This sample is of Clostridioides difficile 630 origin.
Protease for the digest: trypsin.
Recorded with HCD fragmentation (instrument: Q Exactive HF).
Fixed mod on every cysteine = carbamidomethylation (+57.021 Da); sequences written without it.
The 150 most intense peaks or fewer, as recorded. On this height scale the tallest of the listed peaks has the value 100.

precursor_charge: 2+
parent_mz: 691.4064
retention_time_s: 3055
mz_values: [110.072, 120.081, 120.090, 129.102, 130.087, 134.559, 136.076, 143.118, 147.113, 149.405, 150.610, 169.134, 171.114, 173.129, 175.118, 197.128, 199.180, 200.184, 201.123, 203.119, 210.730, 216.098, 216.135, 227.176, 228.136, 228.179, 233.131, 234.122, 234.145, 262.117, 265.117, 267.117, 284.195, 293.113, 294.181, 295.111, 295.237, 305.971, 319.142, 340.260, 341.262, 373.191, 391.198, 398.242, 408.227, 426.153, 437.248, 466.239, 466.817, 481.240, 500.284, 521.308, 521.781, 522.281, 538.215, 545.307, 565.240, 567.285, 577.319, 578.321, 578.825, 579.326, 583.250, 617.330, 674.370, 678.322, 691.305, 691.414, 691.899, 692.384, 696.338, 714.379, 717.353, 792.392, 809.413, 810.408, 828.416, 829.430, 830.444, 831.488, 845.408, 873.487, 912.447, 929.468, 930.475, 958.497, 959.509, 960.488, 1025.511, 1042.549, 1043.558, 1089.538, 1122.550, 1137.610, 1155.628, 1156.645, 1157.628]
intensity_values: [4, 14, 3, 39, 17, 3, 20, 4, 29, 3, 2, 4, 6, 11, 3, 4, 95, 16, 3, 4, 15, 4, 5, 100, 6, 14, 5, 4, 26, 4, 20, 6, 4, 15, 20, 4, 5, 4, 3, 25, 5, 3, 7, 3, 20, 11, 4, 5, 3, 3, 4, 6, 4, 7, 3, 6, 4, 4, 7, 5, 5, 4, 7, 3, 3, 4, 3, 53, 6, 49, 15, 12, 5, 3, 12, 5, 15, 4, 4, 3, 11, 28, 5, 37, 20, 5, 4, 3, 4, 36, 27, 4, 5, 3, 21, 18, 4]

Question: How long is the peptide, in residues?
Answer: Length: 12 residues.

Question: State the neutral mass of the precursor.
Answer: Neutral mass: 1380.798 Da; formula: (m/z − 1.00728) × 2.

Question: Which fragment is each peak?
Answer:
y1 +K	147.113
y2 +S	234.145
y5 +TEI	577.319
y6 +H	714.379
y7 +N	828.416
y8 +T	929.468
y9 +L	1042.549
y9^2	521.781
y10 +I	1155.628
b2 +LL	227.176
b3 +I	340.260
y1-H2O	129.102
y1-NH3	130.087
y2-H2O	216.135
y8-NH3	912.447
a2	199.180
internal-IS-CO	173.129
internal-IS	201.123
internal-TN	216.098
internal-LTNH	466.239
internal-HTEI	481.240
immonium H	110.072
a2 M+1	200.184
b2 M+1	228.179
b3 M+1	341.262
y8 M+1	930.475
y9 M+1	1043.558

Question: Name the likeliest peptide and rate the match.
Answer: LLILTNHTEISK
P(correct): 99%

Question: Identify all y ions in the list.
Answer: y1, y2, y5, y6, y7, y8, y9 and y10.

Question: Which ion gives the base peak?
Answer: What appears at m/z 227.176 is b2, namely the first 2 residues (LL), charge 1+.

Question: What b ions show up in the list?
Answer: b2 and b3.